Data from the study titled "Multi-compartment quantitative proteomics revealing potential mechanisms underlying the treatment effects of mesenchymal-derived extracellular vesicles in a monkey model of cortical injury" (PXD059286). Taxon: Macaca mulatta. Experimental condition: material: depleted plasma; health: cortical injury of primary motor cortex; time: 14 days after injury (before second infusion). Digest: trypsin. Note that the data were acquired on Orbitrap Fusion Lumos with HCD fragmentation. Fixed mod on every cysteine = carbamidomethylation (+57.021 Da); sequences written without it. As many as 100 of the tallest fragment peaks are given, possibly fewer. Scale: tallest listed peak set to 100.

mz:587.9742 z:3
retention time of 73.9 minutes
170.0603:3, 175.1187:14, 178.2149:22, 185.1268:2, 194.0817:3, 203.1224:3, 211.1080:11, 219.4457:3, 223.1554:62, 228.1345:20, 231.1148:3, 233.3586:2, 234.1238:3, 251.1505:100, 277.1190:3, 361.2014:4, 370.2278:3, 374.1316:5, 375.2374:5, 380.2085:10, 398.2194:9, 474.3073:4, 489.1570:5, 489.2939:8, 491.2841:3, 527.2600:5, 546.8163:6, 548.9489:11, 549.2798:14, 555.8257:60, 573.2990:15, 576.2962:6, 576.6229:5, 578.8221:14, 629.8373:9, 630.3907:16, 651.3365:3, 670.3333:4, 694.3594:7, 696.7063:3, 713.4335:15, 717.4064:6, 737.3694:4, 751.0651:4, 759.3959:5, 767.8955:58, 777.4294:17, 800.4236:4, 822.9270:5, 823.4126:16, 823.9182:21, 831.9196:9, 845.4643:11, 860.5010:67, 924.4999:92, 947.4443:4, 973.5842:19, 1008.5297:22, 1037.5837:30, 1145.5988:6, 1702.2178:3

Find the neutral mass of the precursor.
Taking the proton mass 1.00728 off the m/z and then multiplying by 3 gives 1760.901 Da.

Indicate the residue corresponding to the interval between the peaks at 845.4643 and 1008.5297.
Subtraction gives 163.0654, which matches the residue mass of tyrosine (Y) (163.0633).

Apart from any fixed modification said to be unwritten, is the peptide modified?
None to report.

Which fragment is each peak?
175.12	y1 +R
361.20	y2 +W
489.29	y3 +K
717.41	y5 +EV
845.46	y6 +Q
1008.53	y7 +Y
1145.60	y8 +H
573.30	y8++
629.84	y9++ +L
694.36	y10++ +E
767.90	y11++ +F
831.92	y12++ +Q
228.13	b2 +VQ
822.93	y12-H2O++
823.41	y12-NH3++
211.11	b2-NH3
737.37	b6-NH3
527.26	internal-FELH
823.92	y12-NH3++ M+1

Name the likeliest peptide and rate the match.
* VQFELHYQEVKWR (99%)
Further peaks fit a co-eluting peptide: HLFM[Oxidation]GVVSLR, charge 2, m/z 587.82; its peaks: b2 251.15, y3 375.24, b3 398.22, y4 474.31, y6 630.39, y7 777.43, y8 924.50, y9 1037.58